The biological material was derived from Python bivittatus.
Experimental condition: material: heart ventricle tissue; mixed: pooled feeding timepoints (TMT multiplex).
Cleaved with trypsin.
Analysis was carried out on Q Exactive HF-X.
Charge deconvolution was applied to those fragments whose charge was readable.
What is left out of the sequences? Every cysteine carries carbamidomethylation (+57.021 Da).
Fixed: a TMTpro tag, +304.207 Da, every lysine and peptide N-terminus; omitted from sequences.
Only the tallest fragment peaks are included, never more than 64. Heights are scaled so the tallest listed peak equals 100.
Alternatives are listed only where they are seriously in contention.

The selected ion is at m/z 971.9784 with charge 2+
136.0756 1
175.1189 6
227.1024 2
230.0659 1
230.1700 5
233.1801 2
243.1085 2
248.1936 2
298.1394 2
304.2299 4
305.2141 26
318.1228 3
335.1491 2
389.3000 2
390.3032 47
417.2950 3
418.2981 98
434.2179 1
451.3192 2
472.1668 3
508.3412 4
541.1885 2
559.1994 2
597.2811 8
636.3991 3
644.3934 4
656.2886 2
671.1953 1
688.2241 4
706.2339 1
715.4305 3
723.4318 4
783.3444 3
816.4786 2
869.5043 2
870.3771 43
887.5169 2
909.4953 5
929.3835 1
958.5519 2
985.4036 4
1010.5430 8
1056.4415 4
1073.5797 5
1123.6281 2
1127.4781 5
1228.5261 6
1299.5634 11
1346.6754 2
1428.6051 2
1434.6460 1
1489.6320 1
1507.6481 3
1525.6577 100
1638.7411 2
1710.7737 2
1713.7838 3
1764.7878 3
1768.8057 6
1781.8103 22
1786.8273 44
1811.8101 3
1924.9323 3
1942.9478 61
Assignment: IPEATAADSGEYVCR
How sure: almost certain, 99%
Error: -0.2 ppm
Explained intensity: 75%
Protein: Basement membrane-specific heparan sulfate proteoglycan core protein (HSPG2, A0A9F5JAX4)
Taxon: Python bivittatus
Precursor neutral mass: 1941.942 Da
Order not fixed by the main ion series: G10-E11
Peak labels: [(136.0756, "imm Y"), (175.1189, "y1"), (227.1024, "internal PE"), (298.1394, "internal PEA"), (305.2141, "tag ion"), (318.1228, "y2-17"), (335.1491, "y2"), (390.3032, "a1"), (418.2981, "b1"), (434.2179, "y3"), (597.2811, "y4"), (644.3934, "b3"), (715.4305, "b4"), (783.3444, "y6"), (816.4786, "b5"), (869.5043, "b6-18"), (870.3771, "y7"), (887.5169, "b6"), (958.5519, "b7"), (985.4036, "y8"), (1056.4415, "y9"), (1073.5797, "b8"), (1127.4781, "y10"), (1228.5261, "y11"), (1299.5634, "y12"), (1346.6754, "b11"), (1428.6051, "y13"), (1507.6481, "y14-18"), (1525.6577, "y14"), (1942.9478, "parent")]